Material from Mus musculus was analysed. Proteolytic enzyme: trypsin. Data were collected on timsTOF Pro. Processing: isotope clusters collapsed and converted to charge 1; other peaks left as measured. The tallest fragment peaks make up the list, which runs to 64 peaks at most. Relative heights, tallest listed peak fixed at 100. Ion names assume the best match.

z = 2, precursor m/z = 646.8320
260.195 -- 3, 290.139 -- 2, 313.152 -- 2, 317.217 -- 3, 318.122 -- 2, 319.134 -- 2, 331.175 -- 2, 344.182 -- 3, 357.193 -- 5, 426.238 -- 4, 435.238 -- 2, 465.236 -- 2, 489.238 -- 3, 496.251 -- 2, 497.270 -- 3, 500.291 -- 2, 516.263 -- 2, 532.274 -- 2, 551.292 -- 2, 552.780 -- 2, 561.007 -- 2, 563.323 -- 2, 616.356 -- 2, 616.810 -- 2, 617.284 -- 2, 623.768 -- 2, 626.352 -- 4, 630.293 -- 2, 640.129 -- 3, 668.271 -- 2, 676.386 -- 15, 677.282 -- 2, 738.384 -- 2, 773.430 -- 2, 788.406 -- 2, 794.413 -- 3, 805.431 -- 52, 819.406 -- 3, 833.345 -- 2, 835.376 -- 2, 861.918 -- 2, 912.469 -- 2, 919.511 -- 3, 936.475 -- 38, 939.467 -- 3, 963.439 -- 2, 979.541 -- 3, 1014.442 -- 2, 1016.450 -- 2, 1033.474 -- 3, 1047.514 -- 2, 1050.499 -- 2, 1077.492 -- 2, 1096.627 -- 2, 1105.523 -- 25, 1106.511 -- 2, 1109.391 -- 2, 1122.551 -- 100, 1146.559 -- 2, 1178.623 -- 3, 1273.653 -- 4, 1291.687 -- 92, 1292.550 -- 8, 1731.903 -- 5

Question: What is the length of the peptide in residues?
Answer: 10 amino acid residues.

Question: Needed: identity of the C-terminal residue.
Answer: K = lysine.

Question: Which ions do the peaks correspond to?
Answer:
y(2) 260.20
y(5) 676.39
y(6) 805.43
y(7) 936.48
y(8) 1122.55
b(3) 357.19
b(5) 617.28
b(7) 833.35
b(8) 1033.47
b(9) 1146.56
y(6)-NH3 788.41
y(8)-NH3 1105.52
y(8)-H2O 2+ 552.78
b(8)-NH3 1016.45

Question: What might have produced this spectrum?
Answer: AVWMEDTK[Lactyl]LK
Estimated probability: 0.90
Runners-up: nothing close

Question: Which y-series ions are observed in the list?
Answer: y2, y5, y6, y7 and y8.

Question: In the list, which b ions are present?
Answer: b3, b5, b7, b8 and b9.